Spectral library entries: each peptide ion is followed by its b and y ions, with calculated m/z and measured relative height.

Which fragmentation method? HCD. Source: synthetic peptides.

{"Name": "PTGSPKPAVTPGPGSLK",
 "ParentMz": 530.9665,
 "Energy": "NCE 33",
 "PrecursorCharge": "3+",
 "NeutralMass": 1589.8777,
 "peak_list": [[147.113, 269, "y1"], [199.108, 304, "b2"], [251.155, 60, "y5++"], [256.129, 102, "b3"], [260.197, 65, "y2"], [328.192, 359, "y7++"], [343.161, 171, "b4"], [368.703, 55, "b8++"], [378.716, 68, "y8++"], [418.237, 137, "b9++"], [501.303, 136, "y5"], [512.295, 179, "y11++"], [558.325, 324, "y6"], [568.309, 144, "b6"], [624.869, 66, "y13++"], [655.377, 1000, "y7"], [696.896, 207, "y15++"], [736.399, 89, "b8"], [747.420, 407, "y16++"], [756.425, 265, "y8"], [835.467, 126, "b9"], [855.493, 140, "y9"], [926.531, 82, "y10"], [1023.583, 318, "y11"]]}

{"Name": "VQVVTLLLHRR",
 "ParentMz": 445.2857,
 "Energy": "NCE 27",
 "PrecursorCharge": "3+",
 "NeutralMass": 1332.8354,
 "peak_list": [[175.119, 36, "y1"], [228.134, 166, "b2"], [234.643, 3, "y3++"], [327.203, 22, "b3"], [331.220, 3, "y2"], [347.727, 6, "y5++"], [404.269, 12, "y6++"], [454.793, 71, "y7++"], [468.279, 6, "y3"], [504.327, 257, "y8++"], [553.861, 1000, "y9++"], [617.891, 318, "y10++"]]}

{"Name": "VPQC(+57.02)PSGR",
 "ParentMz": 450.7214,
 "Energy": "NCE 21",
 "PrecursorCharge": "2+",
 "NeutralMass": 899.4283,
 "peak_list": [[197.128, 48, "b2"], [208.616, 8, "y4++"], [288.632, 4, "y5++"], [319.172, 4, "y3"], [325.187, 20, "b3"], [352.661, 64, "y6++"], [401.187, 1000, "y7++"], [416.225, 88, "y4"], [485.218, 26, "b4"], [576.256, 85, "y5"], [704.314, 111, "y6"], [801.367, 40, "y7"]]}

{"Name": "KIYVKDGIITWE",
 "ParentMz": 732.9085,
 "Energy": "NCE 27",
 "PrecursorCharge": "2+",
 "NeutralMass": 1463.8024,
 "peak_list": [[148.060, 106, "y1"], [242.186, 219, "b2"], [334.140, 1000, "y2"], [405.250, 117, "b3"], [435.187, 425, "y3"], [459.276, 17, "b8++"], [504.318, 249, "b4"], [515.818, 51, "b9++"], [548.271, 95, "y4"], [566.342, 188, "b10++"], [632.413, 107, "b5"], [659.382, 340, "b11++"], [718.377, 24, "y6"], [747.440, 88, "b6"], [804.461, 27, "b7"], [833.404, 19, "y7"], [917.545, 258, "b8"], [961.499, 154, "y8"], [1030.630, 573, "b9"], [1060.567, 133, "y9"], [1131.677, 544, "b10"], [1223.631, 512, "y10"], [1317.757, 35, "b11"], [1336.715, 168, "y11"]]}

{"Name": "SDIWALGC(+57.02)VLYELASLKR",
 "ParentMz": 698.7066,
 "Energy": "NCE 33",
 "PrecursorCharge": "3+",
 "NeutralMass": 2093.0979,
 "peak_list": [[175.119, 198, "y1"], [203.066, 194, "b2"], [303.214, 62, "y2"], [316.150, 255, "b3"], [344.229, 15, "y6++"], [408.751, 14, "y7++"], [416.298, 62, "y3"], [490.282, 41, "y8++"], [502.230, 170, "b4"], [503.330, 222, "y4"], [546.824, 87, "y9++"], [573.267, 208, "b5"], [574.367, 323, "y5"], [596.358, 83, "y10++"], [676.374, 126, "y11++"], [686.351, 45, "b6"], [687.451, 333, "y6"], [704.884, 590, "y12++"], [761.427, 448, "y13++"], [796.945, 545, "y14++"], [816.494, 553, "y7"], [889.985, 305, "y15++"], [946.527, 27, "y16++"], [979.557, 1000, "y8"], [1092.641, 834, "y9"], [1191.710, 317, "y10"], [1351.740, 78, "y11"], [1408.762, 262, "y12"], [1521.846, 85, "y13"], [1592.883, 33, "y14"]]}

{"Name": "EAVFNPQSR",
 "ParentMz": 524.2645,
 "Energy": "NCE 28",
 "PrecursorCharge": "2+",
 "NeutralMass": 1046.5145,
 "peak_list": [[175.119, 30, "y1"], [201.087, 325, "b2"], [244.135, 43, "y4++"], [262.151, 35, "y2"], [300.155, 125, "b3"], [301.156, 30, "y5++"], [374.690, 37, "y6++"], [390.210, 20, "y3"], [424.225, 27, "y7++"], [447.224, 16, "b4"], [459.743, 6, "y8++"], [487.262, 1000, "y4"], [561.267, 12, "b5"], [601.305, 572, "y5"], [748.374, 810, "y6"], [847.442, 234, "y7"], [918.479, 24, "y8"]]}

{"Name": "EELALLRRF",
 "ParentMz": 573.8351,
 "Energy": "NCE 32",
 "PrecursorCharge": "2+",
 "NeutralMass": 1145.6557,
 "peak_list": [[166.086, 88, "y1"], [259.092, 567, "b2"], [296.190, 29, "y4++"], [322.187, 101, "y2"], [352.732, 62, "y5++"], [372.177, 182, "b3"], [388.250, 58, "y6++"], [443.214, 99, "b4"], [444.793, 1000, "y7++"], [491.296, 528, "b8++"], [509.314, 556, "y8++"], [775.494, 72, "y6"], [825.483, 109, "b7"], [888.578, 41, "y7"]]}

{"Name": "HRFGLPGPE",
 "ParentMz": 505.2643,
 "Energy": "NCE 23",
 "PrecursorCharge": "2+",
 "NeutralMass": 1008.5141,
 "peak_list": [[245.113, 494, "y2"], [294.167, 133, "b2"], [302.135, 80, "y3"], [306.174, 17, "b5++"], [354.701, 104, "b6++"], [383.211, 96, "b7++"], [399.187, 919, "y4"], [431.738, 91, "b8++"], [441.236, 25, "b3"], [498.257, 22, "b4"], [512.271, 38, "y5"], [611.341, 1000, "b5"], [708.394, 51, "b6"], [716.361, 82, "y7"], [765.415, 396, "b7"], [872.462, 54, "y8"]]}

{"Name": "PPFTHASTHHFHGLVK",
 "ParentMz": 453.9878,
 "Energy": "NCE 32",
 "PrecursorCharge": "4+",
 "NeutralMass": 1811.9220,
 "peak_list": [[147.113, 996, "y1"], [246.181, 172, "y2"], [290.648, 372, "b5++"], [350.711, 98, "y6++"], [371.846, 118, "b10+++"], [416.287, 306, "y4"], [419.240, 432, "y7++"], [443.229, 143, "b4"], [466.555, 155, "b12+++"], [485.562, 548, "b13+++"], [487.770, 214, "y8++"], [491.257, 202, "y13+++"], [523.257, 115, "b14+++"], [540.279, 246, "y14+++"], [553.346, 301, "y5"], [557.265, 251, "b10++"], [572.630, 1000, "y15+++"], [580.288, 202, "b5"], [581.809, 242, "y10++"], [617.328, 383, "y11++"], [651.325, 161, "b6"], [685.857, 294, "y12++"], [700.414, 229, "y6"], [727.839, 369, "b13++"], [736.381, 568, "y13++"], [738.357, 236, "b7"], [809.916, 235, "y14++"], [837.473, 145, "y7"]]}

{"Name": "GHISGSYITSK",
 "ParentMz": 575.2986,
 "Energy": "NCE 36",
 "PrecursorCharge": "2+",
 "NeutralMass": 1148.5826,
 "peak_list": [[147.113, 89, "y1"], [195.088, 1000, "b2"], [234.145, 139, "y2"], [308.172, 153, "b3"], [335.193, 237, "y3"], [378.200, 8, "y7++"], [395.204, 28, "b4"], [448.277, 66, "y4"], [452.225, 13, "b5"], [458.730, 6, "b9++"], [539.257, 30, "b6"], [546.788, 23, "y10++"], [611.340, 24, "y5"], [698.372, 18, "y6"], [702.321, 80, "b7"], [755.393, 46, "y7"], [815.405, 26, "b8"], [842.425, 180, "y8"], [916.452, 5, "b9"], [955.509, 117, "y9"]]}

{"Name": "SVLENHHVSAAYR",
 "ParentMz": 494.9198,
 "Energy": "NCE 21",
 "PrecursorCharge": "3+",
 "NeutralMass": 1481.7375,
 "peak_list": [[175.119, 5, "y1"], [187.108, 163, "b2"], [300.192, 22, "b3"], [333.682, 6, "y6++"], [402.212, 12, "y7++"], [409.201, 25, "b7++"], [429.234, 5, "b4"], [458.735, 46, "b8++"], [470.741, 17, "y8++"], [480.257, 16, "y4"], [502.251, 13, "b9++"], [527.763, 60, "y9++"], [567.289, 74, "y5"], [573.289, 5, "b11++"], [592.284, 156, "y10++"], [648.826, 1000, "y11++"], [666.357, 19, "y6"], [698.360, 13, "y12++"], [803.416, 11, "y7"], [817.395, 20, "b7"]]}

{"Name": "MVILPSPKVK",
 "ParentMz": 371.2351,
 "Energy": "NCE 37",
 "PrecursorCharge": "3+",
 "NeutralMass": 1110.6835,
 "peak_list": [[147.113, 211, "y1"], [231.116, 318, "b2"], [236.168, 40, "y4++"], [246.181, 369, "y2"], [279.684, 11, "y5++"], [328.211, 168, "y6++"], [344.200, 125, "b3"], [374.276, 168, "y3"], [384.753, 5, "y7++"], [457.284, 9, "b4"], [471.329, 1000, "y4"], [558.361, 345, "y5"], [655.414, 409, "y6"], [768.498, 60, "y7"], [881.582, 5, "y8"]]}

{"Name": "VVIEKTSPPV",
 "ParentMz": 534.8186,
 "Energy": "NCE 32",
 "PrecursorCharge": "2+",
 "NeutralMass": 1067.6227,
 "peak_list": [[199.144, 511, "b2"], [215.139, 349, "y2"], [312.192, 1000, "y3"], [399.224, 85, "y4"], [427.753, 16, "b8++"], [435.750, 51, "y8++"], [441.271, 19, "b4"], [500.271, 16, "y5"], [628.366, 146, "y6"], [670.413, 18, "b6"], [757.409, 294, "y7"], [854.498, 26, "b8"], [870.493, 607, "y8"], [969.562, 56, "y9"]]}

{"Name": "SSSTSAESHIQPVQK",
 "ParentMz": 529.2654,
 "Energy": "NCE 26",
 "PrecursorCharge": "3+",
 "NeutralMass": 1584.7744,
 "peak_list": [[147.113, 48, "y1"], [175.071, 315, "b2"], [262.103, 14, "b3"], [275.171, 37, "y2"], [363.151, 27, "b4"], [425.251, 9, "y7++"], [468.767, 87, "y8++"], [471.293, 150, "y4"], [533.288, 66, "y9++"], [568.807, 199, "y10++"], [599.351, 50, "y5"], [612.323, 546, "y11++"], [662.846, 628, "y12++"], [706.362, 1000, "y13++"], [712.435, 41, "y6"], [749.878, 151, "y14++"], [849.494, 20, "y7"], [936.526, 24, "y8"], [1065.569, 9, "y9"]]}